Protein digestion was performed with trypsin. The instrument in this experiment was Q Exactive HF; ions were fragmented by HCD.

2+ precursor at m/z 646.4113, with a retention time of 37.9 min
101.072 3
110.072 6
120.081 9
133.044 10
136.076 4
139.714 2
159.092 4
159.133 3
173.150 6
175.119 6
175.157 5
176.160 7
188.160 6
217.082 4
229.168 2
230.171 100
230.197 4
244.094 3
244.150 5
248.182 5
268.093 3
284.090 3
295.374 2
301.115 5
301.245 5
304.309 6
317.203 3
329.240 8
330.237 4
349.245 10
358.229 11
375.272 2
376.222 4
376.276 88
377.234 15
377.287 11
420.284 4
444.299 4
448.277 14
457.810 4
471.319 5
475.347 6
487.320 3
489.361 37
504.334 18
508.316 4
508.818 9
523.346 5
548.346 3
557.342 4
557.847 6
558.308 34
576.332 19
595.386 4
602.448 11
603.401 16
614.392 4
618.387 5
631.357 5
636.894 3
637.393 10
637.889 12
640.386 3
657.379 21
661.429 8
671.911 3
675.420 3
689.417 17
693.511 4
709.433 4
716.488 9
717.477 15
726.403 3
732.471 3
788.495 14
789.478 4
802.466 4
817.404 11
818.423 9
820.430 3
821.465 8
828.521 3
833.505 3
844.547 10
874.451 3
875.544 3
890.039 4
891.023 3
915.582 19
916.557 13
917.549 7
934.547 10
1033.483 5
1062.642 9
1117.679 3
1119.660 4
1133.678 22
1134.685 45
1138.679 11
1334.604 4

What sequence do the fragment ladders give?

A neutral mass of 1290.808 Da follows from the precursor at m/z 646.4113 with charge 2+.

The y-ion series, read from the C-terminus, with a start of 19.018 (water plus a proton):
y1 376.276: +357.258 = K(+229.16)
y2 504.334: +128.058 = Q
y3 603.401: +99.067 = V
y4 716.488: +113.087 = L/I
y5 844.547: +128.059 = Q
y6 915.582: +71.035 = A
Last y ion to MH+: 376.23 = F with the terminal +229.16

b ions in order from the N-terminus, measured from a proton (1.007):
b1 377.234: +376.227 = F with the terminal +229.16
b2 448.277: +71.043 = A
b3 576.332: +128.055 = Q
b4 689.417: +113.085 = L/I
b5 788.495: +99.078 = V
b6 916.557: +128.062 = Q
Subtracting water and the last b ion from MH+: 357.25 = K(+229.16)

It matches (tmt)-FAQIVQK(tmt), which is 1290.807 Da by calculation. The masses do not tell L from I, so that choice is not read from the ladders.

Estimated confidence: 99%
Peak labels: 101.07 = imm. Q; 120.08 = imm. F; 230.17 = cleaved tag; 349.25 = a(1)+; 376.28 = y(1)+; 377.23 = b(1)+; 420.28 = a(2)+; 448.28 = b(2)+; 504.33 = y(2)+; 548.35 = a(3)+; 576.33 = b(3)+; 603.40 = y(3)+; 637.89 = prec-NH3++; 689.42 = b(4)+; 716.49 = y(4)+; 788.50 = b(5)+; 844.55 = y(5)+; 915.58 = y(6)+; 916.56 = b(6)+